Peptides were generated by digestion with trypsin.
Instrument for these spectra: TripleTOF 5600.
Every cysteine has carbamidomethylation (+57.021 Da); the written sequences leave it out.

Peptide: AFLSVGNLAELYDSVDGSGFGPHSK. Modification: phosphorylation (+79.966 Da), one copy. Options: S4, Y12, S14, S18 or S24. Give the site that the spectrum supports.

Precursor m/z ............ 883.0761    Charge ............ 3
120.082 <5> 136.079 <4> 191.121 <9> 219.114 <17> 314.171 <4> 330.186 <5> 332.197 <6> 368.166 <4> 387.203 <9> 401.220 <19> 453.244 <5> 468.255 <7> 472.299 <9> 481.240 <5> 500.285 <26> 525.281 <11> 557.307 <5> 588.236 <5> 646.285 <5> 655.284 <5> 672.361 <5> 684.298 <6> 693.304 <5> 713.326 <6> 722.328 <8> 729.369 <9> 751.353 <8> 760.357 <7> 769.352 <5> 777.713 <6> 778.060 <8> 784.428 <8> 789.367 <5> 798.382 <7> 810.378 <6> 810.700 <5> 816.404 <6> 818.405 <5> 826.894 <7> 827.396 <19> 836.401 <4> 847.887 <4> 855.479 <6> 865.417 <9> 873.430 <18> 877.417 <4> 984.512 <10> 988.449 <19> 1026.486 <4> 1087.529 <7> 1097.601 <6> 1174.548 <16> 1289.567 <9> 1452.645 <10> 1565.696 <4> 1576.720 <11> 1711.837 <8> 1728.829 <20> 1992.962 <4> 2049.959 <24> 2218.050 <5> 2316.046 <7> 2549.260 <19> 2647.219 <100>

Modification at S4 explains b6 at 655.284, y14 at 1452.645 and y20 at 2049.959; modification at Y12 does not. Localization to S4 is in line with y12 at 1174.548, y14 at 1452.645 and y20 at 2049.959; localization to S14 is not. A modification at S4 accounts for y9 at 873.430, y10 at 988.449 and y20 at 2049.959, whereas one at S18 does not. The site is S4, and the peptide is written AFLS[+79.9663]VGNLAELYDSVDGSGFGPHSK.

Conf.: very high, 99%
Peak assignments:
| m/z | ion |
|---|---|
| 120.082 | immonium F |
| 191.121 | a2 |
| 219.114 | b2 |
| 314.171 | int LAE |
| 332.197 | b3 |
| 401.220 | b4-H3PO4 |
| 468.255 | y4 |
| 500.285 | b5-H3PO4 |
| 525.281 | y5 |
| 557.307 | b6-H3PO4 |
| 655.284 | b6 |
| 729.369 | y7 |
| 784.428 | b8-H3PO4 |
| 798.382 | y8-H2O |
| 810.378 | y23+++ |
| 816.404 | y8 |
| 847.887 | y16++ |
| 855.479 | b9-H3PO4 |
| 873.430 | y9 |
| 984.512 | b10-H3PO4 |
| 988.449 | y10 |
| 1087.529 | y11 |
| 1097.601 | b11-H3PO4 |
| 1174.548 | y12 |
| 1289.567 | y13 |
| 1452.645 | y14 |
| 1565.696 | y15 |
| 1992.962 | y19 |
| 2049.959 | y20 |
| 2218.050 | y22-H3PO4 |
| 2316.046 | y22 |
| 2647.219 | precursor |